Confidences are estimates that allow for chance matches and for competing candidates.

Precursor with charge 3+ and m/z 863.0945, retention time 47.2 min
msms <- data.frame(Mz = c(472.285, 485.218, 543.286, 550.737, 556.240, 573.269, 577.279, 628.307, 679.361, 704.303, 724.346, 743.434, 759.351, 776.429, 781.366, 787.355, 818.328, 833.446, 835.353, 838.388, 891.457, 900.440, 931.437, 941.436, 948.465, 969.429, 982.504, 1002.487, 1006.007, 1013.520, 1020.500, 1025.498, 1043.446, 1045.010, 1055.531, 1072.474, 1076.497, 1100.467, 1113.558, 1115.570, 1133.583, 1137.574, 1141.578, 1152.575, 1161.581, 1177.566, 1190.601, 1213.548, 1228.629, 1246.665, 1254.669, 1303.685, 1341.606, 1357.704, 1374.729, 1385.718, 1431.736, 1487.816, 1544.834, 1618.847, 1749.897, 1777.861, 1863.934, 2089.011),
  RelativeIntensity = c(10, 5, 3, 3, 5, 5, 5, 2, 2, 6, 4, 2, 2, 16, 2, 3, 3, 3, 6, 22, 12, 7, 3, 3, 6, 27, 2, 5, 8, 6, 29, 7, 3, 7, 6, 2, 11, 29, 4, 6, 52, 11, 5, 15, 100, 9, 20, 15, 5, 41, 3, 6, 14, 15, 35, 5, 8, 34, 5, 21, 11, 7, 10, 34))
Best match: AH[+57.0215]PDVFNMMLQILEDGRLTDSK
Est. probability: 55%
Next best: [+57.0215]-AHPDVFNMMLQILEDGRLTDSK (confidence 15%)
Localization is not certain.
Measured neutral mass: 2586.262 Da
Marked peaks, assuming the first:
485.218: b8(2+)
550.737: b9(2+)
573.269: internal PDVFN
577.279: b5
679.361: y12-NH3(2+)
724.346: b6
776.429: y7
838.388: b7
891.457: y8
941.436: a8
969.429: b8
1002.487: y9-H2O
1006.007: y17(2+)
1020.500: y9
1055.531: y18(2+)
1072.474: a9
1100.467: b9
1115.570: y10-H2O
1133.583: y10
1152.575: y20-H2O(2+)
1161.581: y20(2+)
1177.566: b20(2+)
1213.548: b10
1246.665: y11
1341.606: b11
1357.704: y12-NH3
1374.729: y12
1487.816: y13
1618.847: y14
1749.897: y15
1863.934: y16

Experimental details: The origin of the sample is Arabidopsis thaliana. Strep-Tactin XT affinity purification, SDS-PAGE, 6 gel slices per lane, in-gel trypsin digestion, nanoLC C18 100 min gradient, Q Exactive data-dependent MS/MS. Conditions of this sample: material: rosette leaf, StrepTactin affinity eluate. The proteins were cleaved with trypsin. Instrument | Q Exactive.